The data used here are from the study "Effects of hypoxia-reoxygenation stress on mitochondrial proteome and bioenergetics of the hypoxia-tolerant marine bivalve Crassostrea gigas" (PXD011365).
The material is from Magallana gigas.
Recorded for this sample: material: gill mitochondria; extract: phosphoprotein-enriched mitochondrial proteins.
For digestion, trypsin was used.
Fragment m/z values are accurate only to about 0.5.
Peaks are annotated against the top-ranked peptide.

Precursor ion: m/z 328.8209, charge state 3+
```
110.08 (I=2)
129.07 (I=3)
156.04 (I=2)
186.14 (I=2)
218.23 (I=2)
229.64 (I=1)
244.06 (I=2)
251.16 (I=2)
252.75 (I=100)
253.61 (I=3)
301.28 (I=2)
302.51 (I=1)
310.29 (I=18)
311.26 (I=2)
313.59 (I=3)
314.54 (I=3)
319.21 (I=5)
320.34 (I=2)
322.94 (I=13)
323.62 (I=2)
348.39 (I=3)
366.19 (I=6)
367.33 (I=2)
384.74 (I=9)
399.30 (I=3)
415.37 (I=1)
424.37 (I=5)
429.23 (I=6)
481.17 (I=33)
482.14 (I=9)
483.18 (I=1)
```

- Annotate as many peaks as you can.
  319.21 -> y2, 252.75 -> y4++, 310.29 -> y5++, 424.37 -> y7++, 366.19 -> b3, 481.17 -> b4, 429.23 -> y3-H2O, 322.94 -> precursor-H2O+++, 367.33 -> b3 isotope, 482.14 -> b4 isotope

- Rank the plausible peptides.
  HLDDGKYH (0.99)

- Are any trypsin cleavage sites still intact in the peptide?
  After K6; 1 in total.

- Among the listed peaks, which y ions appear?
  y2, y4, y5 and y7.

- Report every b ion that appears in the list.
  b3 and b4.

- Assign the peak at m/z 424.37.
  The ion at m/z 424.37 is y7++, corresponding to the last 7 residues (LDDGKYH), charge 2+.